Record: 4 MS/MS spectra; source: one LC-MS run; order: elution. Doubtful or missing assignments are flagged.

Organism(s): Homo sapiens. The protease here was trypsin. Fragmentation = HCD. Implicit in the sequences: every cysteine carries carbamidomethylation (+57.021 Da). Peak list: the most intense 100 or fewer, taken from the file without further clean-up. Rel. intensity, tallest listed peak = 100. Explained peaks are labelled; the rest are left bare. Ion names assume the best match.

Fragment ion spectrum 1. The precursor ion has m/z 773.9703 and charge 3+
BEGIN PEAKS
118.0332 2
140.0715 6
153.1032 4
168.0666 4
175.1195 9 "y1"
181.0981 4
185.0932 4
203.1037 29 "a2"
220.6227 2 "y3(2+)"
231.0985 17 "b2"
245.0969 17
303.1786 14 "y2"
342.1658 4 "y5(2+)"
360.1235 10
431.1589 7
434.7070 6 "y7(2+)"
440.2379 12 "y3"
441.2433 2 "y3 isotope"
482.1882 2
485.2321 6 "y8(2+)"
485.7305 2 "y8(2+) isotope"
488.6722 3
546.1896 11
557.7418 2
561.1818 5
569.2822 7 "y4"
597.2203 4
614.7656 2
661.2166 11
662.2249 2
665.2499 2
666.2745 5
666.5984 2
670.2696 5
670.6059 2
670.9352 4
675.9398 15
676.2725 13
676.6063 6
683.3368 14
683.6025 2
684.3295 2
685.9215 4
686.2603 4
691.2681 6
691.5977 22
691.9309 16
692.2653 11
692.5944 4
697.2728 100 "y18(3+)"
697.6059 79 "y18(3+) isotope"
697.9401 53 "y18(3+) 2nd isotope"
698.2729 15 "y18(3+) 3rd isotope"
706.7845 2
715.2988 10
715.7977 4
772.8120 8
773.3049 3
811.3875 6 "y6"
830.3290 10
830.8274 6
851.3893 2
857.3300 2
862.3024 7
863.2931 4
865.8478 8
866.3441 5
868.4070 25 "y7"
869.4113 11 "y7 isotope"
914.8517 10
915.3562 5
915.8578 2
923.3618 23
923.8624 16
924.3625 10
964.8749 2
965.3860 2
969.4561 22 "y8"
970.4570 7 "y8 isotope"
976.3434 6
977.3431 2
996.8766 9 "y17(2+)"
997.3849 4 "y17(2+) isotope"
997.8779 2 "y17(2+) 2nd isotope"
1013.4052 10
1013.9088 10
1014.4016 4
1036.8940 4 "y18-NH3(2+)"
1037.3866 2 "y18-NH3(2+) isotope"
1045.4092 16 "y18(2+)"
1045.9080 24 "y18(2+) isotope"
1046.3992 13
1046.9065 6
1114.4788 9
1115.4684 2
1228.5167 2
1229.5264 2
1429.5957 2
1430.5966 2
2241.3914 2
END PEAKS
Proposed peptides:
* TEPMDADDSN[Deamidated]NCTGQNEHQR (confidence 60%)
* TEPMDADDSNN[Deamidated]CTGQNEHQR (confidence 40%)

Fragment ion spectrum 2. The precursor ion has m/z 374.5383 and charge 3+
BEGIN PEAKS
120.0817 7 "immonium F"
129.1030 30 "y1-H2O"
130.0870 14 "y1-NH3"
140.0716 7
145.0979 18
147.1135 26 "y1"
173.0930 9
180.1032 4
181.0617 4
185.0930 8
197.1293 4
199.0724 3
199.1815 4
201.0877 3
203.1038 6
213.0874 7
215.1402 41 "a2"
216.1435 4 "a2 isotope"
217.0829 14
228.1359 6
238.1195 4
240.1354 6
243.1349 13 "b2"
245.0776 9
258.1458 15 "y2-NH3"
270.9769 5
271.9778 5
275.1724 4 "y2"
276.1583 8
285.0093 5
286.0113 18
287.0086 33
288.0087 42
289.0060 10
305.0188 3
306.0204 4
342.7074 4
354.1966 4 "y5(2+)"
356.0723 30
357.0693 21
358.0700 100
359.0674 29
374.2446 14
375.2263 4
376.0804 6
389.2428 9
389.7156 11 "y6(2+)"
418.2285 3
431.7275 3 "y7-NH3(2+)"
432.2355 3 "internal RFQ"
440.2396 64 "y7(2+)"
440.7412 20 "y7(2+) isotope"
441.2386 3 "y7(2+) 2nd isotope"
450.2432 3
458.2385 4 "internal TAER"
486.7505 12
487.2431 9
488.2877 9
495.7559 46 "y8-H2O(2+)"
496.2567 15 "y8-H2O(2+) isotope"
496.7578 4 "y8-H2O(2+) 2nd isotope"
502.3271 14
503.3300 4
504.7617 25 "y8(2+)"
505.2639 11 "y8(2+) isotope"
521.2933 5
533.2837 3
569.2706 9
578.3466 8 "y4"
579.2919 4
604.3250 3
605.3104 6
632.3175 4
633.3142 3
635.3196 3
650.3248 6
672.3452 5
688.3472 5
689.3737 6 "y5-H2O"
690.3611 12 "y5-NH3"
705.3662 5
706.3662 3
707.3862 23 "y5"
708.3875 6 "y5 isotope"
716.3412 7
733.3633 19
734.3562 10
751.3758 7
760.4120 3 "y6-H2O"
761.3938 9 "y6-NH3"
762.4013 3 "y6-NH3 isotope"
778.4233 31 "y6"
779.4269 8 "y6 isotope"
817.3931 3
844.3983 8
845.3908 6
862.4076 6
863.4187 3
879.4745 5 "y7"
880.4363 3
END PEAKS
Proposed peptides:
* LETAERFQK (confidence 99%)

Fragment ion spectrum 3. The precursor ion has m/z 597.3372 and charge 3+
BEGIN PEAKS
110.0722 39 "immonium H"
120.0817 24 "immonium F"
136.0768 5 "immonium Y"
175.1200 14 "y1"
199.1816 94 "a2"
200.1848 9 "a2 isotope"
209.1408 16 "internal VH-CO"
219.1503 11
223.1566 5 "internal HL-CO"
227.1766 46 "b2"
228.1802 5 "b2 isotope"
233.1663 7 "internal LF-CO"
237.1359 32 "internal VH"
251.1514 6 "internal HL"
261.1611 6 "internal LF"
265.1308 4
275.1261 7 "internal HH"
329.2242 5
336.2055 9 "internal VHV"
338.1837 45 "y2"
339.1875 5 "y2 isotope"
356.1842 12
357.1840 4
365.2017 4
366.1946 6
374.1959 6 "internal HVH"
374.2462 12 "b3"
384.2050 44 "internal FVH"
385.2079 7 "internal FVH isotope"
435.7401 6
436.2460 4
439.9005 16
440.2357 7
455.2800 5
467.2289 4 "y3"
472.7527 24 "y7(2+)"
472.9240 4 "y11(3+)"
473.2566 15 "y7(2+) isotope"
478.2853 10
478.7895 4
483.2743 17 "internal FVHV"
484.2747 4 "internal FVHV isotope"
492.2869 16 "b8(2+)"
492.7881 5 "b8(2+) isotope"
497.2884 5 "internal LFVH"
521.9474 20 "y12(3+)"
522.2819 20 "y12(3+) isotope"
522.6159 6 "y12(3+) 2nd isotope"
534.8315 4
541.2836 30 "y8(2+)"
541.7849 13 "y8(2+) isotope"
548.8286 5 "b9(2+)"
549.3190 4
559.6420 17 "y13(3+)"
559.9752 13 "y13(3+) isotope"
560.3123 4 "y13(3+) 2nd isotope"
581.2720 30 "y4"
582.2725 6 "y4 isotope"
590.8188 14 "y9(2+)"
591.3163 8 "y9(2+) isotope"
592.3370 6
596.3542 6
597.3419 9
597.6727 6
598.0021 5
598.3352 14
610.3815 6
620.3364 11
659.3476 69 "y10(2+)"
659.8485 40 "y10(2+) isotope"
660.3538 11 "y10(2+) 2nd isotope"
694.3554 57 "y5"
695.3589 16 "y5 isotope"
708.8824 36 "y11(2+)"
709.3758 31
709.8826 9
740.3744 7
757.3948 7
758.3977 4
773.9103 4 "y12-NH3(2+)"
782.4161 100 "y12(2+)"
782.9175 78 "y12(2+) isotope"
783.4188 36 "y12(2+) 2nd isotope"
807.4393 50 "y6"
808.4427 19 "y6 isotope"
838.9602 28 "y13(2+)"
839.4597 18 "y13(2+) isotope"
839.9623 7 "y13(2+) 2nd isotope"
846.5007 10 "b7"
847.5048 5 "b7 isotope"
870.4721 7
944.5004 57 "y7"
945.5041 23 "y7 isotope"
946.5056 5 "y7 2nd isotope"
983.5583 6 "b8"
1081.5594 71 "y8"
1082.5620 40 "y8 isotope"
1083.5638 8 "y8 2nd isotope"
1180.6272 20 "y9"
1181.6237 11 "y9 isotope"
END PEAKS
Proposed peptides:
* LLFVHVHHLINEYR (confidence 99%)

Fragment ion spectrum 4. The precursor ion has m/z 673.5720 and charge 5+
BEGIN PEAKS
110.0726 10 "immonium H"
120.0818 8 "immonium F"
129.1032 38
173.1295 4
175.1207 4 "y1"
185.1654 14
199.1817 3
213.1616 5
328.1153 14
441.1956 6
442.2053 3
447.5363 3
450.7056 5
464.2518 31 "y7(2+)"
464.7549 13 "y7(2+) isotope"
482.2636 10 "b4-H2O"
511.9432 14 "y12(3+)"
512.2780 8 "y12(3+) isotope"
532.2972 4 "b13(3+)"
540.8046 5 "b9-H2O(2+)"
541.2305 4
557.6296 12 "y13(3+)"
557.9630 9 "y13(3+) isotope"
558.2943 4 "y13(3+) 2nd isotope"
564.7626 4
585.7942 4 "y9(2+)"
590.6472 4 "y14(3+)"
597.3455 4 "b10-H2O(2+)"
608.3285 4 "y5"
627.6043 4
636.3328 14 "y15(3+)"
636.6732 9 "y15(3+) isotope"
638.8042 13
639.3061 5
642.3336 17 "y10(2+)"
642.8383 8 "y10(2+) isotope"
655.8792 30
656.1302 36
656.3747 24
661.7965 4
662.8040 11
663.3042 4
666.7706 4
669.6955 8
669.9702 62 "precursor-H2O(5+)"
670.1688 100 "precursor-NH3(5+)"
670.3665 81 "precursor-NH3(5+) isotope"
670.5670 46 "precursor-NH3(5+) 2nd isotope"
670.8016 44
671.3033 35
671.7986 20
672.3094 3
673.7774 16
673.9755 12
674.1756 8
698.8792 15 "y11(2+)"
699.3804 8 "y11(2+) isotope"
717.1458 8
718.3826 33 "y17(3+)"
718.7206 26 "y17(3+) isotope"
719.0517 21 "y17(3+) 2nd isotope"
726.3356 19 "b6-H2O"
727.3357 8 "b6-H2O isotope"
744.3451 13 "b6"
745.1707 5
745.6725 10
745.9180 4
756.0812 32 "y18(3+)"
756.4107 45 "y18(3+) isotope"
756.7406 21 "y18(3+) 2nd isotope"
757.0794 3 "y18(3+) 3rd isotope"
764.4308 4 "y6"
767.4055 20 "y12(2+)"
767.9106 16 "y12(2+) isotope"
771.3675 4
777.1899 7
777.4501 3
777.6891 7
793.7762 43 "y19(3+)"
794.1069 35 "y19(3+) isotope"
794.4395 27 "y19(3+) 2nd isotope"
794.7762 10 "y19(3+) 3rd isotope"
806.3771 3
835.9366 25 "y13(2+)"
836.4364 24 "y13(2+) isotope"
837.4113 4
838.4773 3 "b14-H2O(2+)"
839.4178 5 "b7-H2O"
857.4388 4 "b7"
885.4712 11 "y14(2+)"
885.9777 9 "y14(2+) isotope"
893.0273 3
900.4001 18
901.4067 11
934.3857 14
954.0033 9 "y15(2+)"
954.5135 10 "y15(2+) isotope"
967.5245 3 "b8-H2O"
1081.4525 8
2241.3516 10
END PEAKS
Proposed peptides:
* EEKLEDLKLLFVHVHHLINEYRPHQAR (confidence 99%)